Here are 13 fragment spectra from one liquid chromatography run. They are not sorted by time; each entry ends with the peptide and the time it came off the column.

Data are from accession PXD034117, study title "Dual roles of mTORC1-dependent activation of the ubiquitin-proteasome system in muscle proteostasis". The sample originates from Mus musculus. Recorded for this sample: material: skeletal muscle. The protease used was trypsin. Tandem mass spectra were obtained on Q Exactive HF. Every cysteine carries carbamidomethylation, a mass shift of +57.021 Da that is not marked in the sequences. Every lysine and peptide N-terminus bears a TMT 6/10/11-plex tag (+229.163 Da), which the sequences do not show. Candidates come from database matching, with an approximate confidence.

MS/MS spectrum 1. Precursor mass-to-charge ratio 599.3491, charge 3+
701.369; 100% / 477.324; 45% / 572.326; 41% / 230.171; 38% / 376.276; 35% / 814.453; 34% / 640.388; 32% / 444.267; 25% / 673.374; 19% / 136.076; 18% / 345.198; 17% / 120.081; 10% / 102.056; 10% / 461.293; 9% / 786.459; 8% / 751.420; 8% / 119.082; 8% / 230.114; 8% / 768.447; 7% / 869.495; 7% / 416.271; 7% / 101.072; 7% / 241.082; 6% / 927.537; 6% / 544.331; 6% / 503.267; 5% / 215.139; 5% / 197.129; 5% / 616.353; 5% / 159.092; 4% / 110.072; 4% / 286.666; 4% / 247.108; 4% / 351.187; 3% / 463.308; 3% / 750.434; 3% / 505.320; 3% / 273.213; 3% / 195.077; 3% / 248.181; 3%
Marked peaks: 376.276 is y1, 477.324 is y2, 640.388 is y3, 768.447 is y4, 869.495 is y5, 345.198 is b1, 444.267 is b2, 572.326 is b3, 701.369 is b4, 814.453 is b5, 927.537 is b6, 750.434 is y4-H2O, 751.420 is y4-NH3, 416.271 is a2, 544.331 is a3, 673.374 is a4, 786.459 is a5, 197.129 is LT-H2O internal, 215.139 is LT internal, 230.114 is TQ internal, 101.072 is immonium Q, 102.056 is immonium E, 136.076 is immonium Y, 230.171 is intact tag
Peptide candidates:
1. DVQELLTQYTK, probability 0.99
tR = 69.8 min

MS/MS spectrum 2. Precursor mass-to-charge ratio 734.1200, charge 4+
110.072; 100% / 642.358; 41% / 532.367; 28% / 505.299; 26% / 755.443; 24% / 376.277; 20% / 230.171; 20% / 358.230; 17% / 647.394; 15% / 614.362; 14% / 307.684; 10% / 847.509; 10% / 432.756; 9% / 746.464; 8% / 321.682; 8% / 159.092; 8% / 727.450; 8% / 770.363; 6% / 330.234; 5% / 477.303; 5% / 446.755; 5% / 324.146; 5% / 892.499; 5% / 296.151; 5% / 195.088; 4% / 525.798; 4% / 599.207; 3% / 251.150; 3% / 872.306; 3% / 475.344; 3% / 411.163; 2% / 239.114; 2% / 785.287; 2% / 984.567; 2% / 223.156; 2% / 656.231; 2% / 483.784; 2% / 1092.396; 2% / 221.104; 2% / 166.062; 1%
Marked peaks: 376.277 is y1, 475.344 is y2, 532.367 is y3, 647.394 is y4, 746.464 is y5, 847.509 is y6, 984.567 is y7, 358.230 is b1, 505.299 is b2, 642.358 is b3, 321.682 is b3++, 755.443 is b4, 892.499 is b5, 446.755 is b5++, 770.363 is b11++, 483.784 is y7-H2O++, 330.234 is a1, 477.303 is a2, 614.362 is a3, 727.450 is a4, 195.088 is HG internal, 221.104 is HT-H2O internal, 223.156 is HL-CO internal, 239.114 is HT internal, 251.150 is HL internal, 296.151 is HW-CO internal, 324.146 is HW internal, 411.163 is HGSE internal, 110.072 is immonium H, 159.092 is immonium W, 230.171 is intact tag
Peptide candidates:
1. QFHLHWGSSDDHGSEHTVDGVK, probability 0.99
tR = 39.1 min

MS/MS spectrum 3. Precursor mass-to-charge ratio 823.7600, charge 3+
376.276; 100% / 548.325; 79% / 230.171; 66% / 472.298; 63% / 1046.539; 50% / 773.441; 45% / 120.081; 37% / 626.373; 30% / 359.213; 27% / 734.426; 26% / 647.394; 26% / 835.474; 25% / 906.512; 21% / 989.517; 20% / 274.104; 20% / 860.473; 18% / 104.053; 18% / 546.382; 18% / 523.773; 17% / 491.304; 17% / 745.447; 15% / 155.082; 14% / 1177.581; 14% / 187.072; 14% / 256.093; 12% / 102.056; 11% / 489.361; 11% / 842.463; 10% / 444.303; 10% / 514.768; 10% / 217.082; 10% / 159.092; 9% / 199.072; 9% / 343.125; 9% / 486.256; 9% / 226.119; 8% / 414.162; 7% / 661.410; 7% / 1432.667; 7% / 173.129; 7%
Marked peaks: 376.276 is y1, 491.304 is y2, 548.325 is y3, 647.394 is y4, 734.426 is y5, 835.474 is y6, 906.512 is y7, 359.213 is b1, 472.298 is b2, 626.373 is b4, 773.441 is b5, 860.473 is b6, 989.517 is b7, 1046.539 is b8, 1177.581 is b9, 842.463 is b6-H2O, 1432.667 is b12-H2O, 444.303 is a2, 745.447 is a5, 155.082 is PG internal, 187.072 is EG internal, 199.072 is SE-H2O internal, 217.082 is SE internal, 256.093 is SEG-H2O internal, 274.104 is SEG internal, 102.056 is immonium E, 104.053 is immonium M, 120.081 is immonium F, 230.171 is intact tag
Peptide candidates:
1. ELPGFSEGMGESLATSVGDK, probability 0.99
tR = 77.0 min

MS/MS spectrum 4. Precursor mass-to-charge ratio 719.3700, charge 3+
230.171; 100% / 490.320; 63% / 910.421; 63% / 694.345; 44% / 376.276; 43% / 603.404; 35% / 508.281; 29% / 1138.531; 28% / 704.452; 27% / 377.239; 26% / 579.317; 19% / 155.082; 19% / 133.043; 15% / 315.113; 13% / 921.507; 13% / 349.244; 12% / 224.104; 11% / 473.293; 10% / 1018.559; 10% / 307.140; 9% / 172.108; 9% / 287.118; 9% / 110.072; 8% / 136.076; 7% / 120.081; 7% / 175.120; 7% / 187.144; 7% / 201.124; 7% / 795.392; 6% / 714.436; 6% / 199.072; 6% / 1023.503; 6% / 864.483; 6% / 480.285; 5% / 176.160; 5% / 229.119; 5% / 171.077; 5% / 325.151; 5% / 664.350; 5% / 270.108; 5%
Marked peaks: 376.276 is y1, 490.320 is y2, 603.404 is y3, 704.452 is y4, 864.483 is y5, 921.507 is y6, 1018.559 is y7, 377.239 is b1, 508.281 is b2, 579.317 is b3, 694.345 is b4, 795.392 is b5, 910.421 is b6, 1023.503 is b7, 1138.531 is b8, 473.293 is y2-NH3, 349.244 is a1, 480.285 is a2, 155.082 is PG internal, 201.124 is DL-CO internal, 229.119 is DL internal, 270.108 is DPG internal, 315.113 is PGC internal, 120.081 is immonium F, 133.043 is immonium C(cam), 230.171 is intact tag
Peptide candidates:
1. FMADTDLDPGCTLNK, probability 0.99
tR = 66.6 min

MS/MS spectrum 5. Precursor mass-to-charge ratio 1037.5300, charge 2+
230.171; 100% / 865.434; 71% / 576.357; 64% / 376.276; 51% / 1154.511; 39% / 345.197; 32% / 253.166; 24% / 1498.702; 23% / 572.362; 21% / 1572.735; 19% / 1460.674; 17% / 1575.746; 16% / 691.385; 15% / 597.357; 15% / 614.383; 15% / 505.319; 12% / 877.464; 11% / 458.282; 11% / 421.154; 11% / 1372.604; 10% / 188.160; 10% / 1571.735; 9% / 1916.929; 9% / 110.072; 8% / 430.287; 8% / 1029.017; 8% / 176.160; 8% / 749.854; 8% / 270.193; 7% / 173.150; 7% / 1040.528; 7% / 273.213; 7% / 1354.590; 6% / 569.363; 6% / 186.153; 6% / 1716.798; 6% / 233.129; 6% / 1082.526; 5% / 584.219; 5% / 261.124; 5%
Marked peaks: 376.276 is y1, 505.319 is y2, 576.357 is y3, 691.385 is y4, 877.464 is y5, 1040.528 is y6, 1460.674 is y9, 865.434 is y11++, 345.197 is b1, 458.282 is b2, 614.383 is b3, 1498.702 is b9, 749.854 is b9++, 597.357 is b3-NH3, 430.287 is a2, 1029.017 is p-NH3++, 233.129 is PY-CO internal, 261.124 is PY internal, 270.193 is IR internal, 421.154 is PYC internal, 584.219 is PYCY internal, 230.171 is intact tag
Peptide candidates:
1. DIRPYCYWDAEK, probability 0.99
tR = 54.2 min

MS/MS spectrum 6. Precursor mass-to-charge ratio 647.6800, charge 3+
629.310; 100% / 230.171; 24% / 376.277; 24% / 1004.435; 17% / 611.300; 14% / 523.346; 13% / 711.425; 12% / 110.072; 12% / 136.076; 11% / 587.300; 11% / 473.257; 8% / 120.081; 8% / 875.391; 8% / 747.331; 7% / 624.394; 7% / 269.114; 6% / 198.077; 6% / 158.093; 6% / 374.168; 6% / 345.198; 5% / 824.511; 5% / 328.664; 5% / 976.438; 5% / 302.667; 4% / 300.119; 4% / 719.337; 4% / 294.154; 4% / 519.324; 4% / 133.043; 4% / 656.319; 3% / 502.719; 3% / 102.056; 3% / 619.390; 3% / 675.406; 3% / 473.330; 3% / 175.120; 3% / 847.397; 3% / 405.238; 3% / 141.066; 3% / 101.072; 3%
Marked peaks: 376.277 is y1, 523.346 is y2, 624.394 is y3, 711.425 is y4, 824.511 is y5, 345.198 is b1, 473.257 is b2, 587.300 is b3, 747.331 is b4, 875.391 is b5, 1004.435 is b6, 719.337 is a4, 847.397 is a5, 976.438 is a6, 101.072 is immonium Q, 102.056 is immonium E, 120.081 is immonium F, 133.043 is immonium C(cam), 230.171 is intact tag
Peptide candidates:
1. DQNCQEILSTFK, probability 0.99
tR = 60.3 min

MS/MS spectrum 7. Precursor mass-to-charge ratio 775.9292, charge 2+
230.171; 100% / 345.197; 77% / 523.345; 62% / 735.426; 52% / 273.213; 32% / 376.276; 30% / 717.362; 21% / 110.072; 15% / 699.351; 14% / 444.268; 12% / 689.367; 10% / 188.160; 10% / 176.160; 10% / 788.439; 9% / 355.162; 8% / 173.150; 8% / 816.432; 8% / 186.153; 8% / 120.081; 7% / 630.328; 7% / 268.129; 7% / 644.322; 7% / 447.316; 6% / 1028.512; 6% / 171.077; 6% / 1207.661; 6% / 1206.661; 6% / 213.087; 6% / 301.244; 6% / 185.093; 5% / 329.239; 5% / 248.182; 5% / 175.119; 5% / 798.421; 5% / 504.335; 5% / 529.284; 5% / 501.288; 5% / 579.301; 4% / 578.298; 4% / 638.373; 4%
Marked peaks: 376.276 is y1, 523.345 is y2, 638.373 is y3, 735.426 is y4, 1206.661 is y9, 345.197 is b1, 529.284 is b3, 630.328 is b4, 717.362 is b5, 816.432 is b6, 1028.512 is b8, 699.351 is b5-H2O, 798.421 is b6-H2O, 501.288 is a3, 689.367 is a5, 788.439 is a6, 185.093 is PS internal, 213.087 is PD internal, 120.081 is immonium F, 230.171 is intact tag, 1207.661 is y9 M+1
Peptide candidates:
1. DPSTSVPDFK, probability 0.99
tR = 52.1 min

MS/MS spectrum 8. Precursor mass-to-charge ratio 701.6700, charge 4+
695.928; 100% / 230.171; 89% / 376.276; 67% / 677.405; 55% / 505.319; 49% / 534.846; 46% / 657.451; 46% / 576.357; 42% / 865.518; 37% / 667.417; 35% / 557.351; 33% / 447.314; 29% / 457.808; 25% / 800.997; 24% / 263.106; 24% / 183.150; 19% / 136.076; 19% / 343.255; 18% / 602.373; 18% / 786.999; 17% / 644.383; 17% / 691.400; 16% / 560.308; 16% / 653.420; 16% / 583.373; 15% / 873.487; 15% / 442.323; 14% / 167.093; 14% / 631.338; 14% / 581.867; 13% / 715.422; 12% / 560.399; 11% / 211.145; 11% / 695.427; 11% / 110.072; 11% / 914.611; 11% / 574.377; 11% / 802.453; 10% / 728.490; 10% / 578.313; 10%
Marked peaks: 376.276 is y1, 505.319 is y2, 576.357 is y3, 677.405 is y4, 442.323 is b2, 557.351 is b3, 914.611 is b4, 457.808 is b4++, 534.846 is b6++, 583.373 is b7++, 667.417 is b9++, 695.928 is b10++, 800.997 is b12++, 865.518 is b13++, 183.150 is PL-CO internal, 211.145 is PL internal, 230.171 is intact tag
Peptide candidates:
1. VLDKPGPPAGPLEINGLTAEK, probability 0.98
tR = 68.3 min

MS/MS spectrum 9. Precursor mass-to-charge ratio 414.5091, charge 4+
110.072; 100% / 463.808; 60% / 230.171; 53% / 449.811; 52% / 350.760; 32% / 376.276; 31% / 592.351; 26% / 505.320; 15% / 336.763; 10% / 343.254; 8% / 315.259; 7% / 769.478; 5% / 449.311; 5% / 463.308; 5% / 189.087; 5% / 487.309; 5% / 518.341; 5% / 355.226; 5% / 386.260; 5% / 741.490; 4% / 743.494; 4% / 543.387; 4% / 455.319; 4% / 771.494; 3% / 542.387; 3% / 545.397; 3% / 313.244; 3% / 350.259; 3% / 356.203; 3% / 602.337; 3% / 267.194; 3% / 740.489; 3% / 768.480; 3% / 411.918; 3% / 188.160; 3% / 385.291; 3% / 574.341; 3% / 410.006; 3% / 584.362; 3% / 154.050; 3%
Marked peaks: 376.276 is y1, 505.320 is y2, 592.351 is y3, 343.254 is b1, 350.760 is b2++, 463.808 is b4++, 355.226 is b5+++, 487.309 is y2-H2O, 574.341 is y3-H2O, 356.203 is y4-H2O++, 315.259 is a1, 410.006 is p-H2O++++, 455.319 is KP internal, 584.362 is KPE internal, 110.072 is immonium H, 230.171 is intact tag
Peptide candidates:
1. IKPEHSEK, probability 0.99
tR = 22.3 min

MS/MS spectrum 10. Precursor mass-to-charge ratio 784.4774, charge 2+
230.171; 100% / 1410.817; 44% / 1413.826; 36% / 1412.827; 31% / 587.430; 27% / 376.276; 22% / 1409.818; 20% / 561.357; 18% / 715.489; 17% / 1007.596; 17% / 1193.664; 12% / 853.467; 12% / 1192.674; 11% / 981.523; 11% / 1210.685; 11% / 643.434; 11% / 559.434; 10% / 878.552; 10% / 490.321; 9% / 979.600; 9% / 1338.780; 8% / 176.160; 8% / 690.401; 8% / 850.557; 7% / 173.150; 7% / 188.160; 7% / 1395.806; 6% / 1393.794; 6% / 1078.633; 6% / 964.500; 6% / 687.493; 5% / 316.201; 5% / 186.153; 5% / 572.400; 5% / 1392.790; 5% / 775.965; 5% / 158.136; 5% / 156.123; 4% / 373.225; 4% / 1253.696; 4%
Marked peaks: 376.276 is y1, 490.321 is y2, 561.357 is y3, 690.401 is y4, 853.467 is y5, 981.523 is y6, 587.430 is b1, 715.489 is b2, 878.552 is b3, 1007.596 is b4, 1078.633 is b5, 1192.674 is b6, 964.500 is y6-NH3, 559.434 is a1, 687.493 is a2, 850.557 is a3, 979.600 is a4, 775.965 is p-NH3++, 230.171 is intact tag
Peptide candidates:
1. KQYEANK, probability 0.99
tR = 22.7 min

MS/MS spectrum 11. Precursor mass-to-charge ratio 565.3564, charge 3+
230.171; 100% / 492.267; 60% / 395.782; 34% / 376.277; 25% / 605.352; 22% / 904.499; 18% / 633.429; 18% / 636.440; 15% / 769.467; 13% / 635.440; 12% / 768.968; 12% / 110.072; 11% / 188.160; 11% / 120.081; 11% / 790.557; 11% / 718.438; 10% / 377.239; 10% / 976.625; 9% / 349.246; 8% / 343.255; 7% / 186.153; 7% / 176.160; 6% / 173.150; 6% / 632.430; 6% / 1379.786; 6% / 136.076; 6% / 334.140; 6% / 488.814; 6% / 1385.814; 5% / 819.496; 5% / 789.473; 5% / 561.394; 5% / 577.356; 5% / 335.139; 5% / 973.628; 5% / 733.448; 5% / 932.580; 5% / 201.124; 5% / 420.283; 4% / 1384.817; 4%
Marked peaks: 376.277 is y1, 790.557 is y3, 395.782 is y3++, 976.625 is y5, 488.814 is y5++, 377.239 is b1, 492.267 is b2, 605.352 is b3, 718.438 is b4, 789.473 is b5, 904.499 is b6, 349.246 is a1, 577.356 is a3, 120.081 is immonium F, 230.171 is intact tag
Peptide candidates:
1. FDIIADGKK, probability 0.99
tR = 53.9 min

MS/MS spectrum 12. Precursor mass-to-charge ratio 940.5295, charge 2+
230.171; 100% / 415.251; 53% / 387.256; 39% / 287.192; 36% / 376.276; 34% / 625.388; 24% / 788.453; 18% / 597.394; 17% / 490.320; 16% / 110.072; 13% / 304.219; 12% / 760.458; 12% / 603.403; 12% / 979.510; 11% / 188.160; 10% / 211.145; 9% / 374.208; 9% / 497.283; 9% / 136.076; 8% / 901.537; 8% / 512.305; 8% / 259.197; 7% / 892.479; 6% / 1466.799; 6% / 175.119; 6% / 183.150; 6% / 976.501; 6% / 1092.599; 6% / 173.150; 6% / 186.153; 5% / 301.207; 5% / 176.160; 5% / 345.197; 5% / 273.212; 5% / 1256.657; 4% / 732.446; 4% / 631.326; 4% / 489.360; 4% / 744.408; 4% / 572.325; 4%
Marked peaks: 376.276 is y1, 490.320 is y2, 603.403 is y3, 732.446 is y4, 892.479 is y5, 979.510 is y6, 1092.599 is y7, 287.192 is b1, 415.251 is b2, 512.305 is b3, 625.388 is b4, 788.453 is b5, 901.537 is b6, 259.197 is a1, 387.256 is a2, 597.394 is a4, 760.458 is a5, 183.150 is PL-CO internal, 211.145 is PL internal, 374.208 is PLY internal, 136.076 is immonium Y, 230.171 is intact tag
Peptide candidates:
1. GQPLYLSCELNK, probability 0.99
tR = 59.5 min

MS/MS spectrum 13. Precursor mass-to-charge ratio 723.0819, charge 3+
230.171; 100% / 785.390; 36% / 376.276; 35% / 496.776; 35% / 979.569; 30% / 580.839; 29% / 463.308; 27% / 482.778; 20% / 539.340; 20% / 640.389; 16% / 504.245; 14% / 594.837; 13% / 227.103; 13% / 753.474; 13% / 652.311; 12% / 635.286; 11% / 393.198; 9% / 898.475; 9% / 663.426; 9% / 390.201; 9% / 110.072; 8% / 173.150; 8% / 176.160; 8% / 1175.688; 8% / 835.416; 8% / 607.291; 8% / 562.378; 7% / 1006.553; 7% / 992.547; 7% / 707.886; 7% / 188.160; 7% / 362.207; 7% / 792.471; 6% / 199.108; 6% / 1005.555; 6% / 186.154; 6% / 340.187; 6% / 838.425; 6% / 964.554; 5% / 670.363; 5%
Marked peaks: 376.276 is y1, 539.340 is y2, 640.389 is y3, 753.474 is y4, 979.569 is y6, 1175.688 is y8, 390.201 is b1, 504.245 is b2, 635.286 is b3, 992.547 is b4, 496.776 is b4++, 594.837 is b6++, 707.886 is b8++, 362.207 is a1, 607.291 is a3, 964.554 is a4, 340.187 is PEL internal, 230.171 is intact tag
Peptide candidates:
1. CNMKPVPELTYK, probability 0.99
tR = 49.4 min